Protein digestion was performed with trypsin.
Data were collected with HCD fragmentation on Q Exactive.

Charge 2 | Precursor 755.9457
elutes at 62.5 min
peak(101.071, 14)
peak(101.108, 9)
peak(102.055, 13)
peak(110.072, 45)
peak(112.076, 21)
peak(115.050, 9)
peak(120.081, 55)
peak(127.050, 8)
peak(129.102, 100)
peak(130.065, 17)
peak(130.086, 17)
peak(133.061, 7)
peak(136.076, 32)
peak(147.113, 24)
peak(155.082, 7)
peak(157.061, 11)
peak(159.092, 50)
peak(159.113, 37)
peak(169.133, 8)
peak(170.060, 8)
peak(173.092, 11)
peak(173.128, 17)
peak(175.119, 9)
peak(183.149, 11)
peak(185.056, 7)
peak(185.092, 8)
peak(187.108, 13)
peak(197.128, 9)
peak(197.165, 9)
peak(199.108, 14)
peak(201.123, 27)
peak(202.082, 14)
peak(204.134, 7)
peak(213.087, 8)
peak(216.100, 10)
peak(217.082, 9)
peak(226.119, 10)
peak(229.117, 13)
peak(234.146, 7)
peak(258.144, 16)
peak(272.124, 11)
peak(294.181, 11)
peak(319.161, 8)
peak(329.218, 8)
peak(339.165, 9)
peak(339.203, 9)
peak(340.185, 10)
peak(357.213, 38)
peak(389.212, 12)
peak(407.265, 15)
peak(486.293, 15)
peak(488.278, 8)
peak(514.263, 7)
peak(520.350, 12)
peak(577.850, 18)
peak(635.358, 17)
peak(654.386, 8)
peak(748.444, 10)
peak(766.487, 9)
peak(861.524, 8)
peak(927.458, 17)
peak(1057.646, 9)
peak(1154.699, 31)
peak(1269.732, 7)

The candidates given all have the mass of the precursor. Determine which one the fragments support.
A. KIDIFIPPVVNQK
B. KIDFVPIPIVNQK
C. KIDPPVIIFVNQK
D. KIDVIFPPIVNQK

C fits best.

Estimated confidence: probable, 90%
Ions assigned:
- 129.102: y1-H2O+
- 120.081: immonium F
- 357.213: b3+
- 1154.699: y10+
- 147.113: y1+
- 577.850: y10++
- 635.358: y5+
- 130.086: y1-NH3+
- 258.144: y2-NH3+
- 407.265: internal PPVI
- 101.071: immonium Q
- 520.350: internal PPVII
- 389.212: y3+
- 294.181: internal PPV
- 340.185: b3-NH3+
- 748.444: y6+
- 101.108: a1+
- 339.203: b3-H2O+
- 1057.646: y9+
- 329.218: a3+
- 861.524: y7+
- 488.278: y4+
- 1269.732: y11+